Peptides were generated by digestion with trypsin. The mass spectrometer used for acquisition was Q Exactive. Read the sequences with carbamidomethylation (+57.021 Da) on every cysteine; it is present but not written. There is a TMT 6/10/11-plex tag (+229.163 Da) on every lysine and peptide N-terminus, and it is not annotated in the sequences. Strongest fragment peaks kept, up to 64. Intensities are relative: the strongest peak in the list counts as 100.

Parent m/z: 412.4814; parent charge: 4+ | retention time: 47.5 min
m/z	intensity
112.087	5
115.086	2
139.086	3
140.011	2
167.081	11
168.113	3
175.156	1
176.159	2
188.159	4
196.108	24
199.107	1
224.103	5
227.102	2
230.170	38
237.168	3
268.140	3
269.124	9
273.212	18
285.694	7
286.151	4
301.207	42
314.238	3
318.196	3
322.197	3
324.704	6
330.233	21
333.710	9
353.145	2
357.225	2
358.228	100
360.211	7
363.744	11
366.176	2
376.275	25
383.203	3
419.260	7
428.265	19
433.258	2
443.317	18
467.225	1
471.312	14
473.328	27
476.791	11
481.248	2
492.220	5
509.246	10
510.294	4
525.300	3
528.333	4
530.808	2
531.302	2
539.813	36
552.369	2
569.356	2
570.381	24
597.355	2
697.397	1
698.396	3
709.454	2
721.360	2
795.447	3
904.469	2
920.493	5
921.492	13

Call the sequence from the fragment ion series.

The precursor m/z of 412.4814 at charge 4+ translates to a neutral mass of 1645.896 Da.

Take water plus a proton (19.018) as the start and read the y series from the C-terminus:
y1 376.275: +357.257 = K(+229.16)
y2 473.328: +97.053 = P
y3 570.381: +97.053 = P
Delta (MH+ - last y): 1076.52 = a gap (residues unknown)

b series read N-terminus first; origin at a proton (1.007):
b1 301.207: +300.200 = A with the terminal +229.16
b2 358.228: +57.021 = G
b3 471.312: +113.084 = L/I
b4 528.333: +57.021 = G

The complement of y 570.381 lies 549.20 from b 528.333: a gap (residues unknown)

Sequence with mass gaps: AGLG[549.20 Da]PPK. Any L could be I.

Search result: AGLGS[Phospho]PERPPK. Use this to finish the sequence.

The gap of 549.20 is S[Phospho]PER, calculated 549.195.
Peptide mass: 1645.896 Da (calculated).

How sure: confident, 99%
Peak annotations:
358.228: b2
301.207: b1
230.170: cleaved tag
539.813: y8-H3PO4++
473.328: y2
376.275: y1
570.381: y3
330.233: a2
428.265: y5++
443.317: a3
273.212: a1
471.312: b3
476.791: y6++
363.744: y4++
419.260: y5-H2O++
285.694: y3++
112.087: imm. R-NH3
286.151: int. ER
528.333: b4
318.196: y6+++
268.140: int. ER-H2O
383.203: int. PER
237.168: y2++
227.102: int. PE
709.454: y4-NH3
597.355: b5-H3PO4
552.369: y3-H2O
199.107: int. PE-CO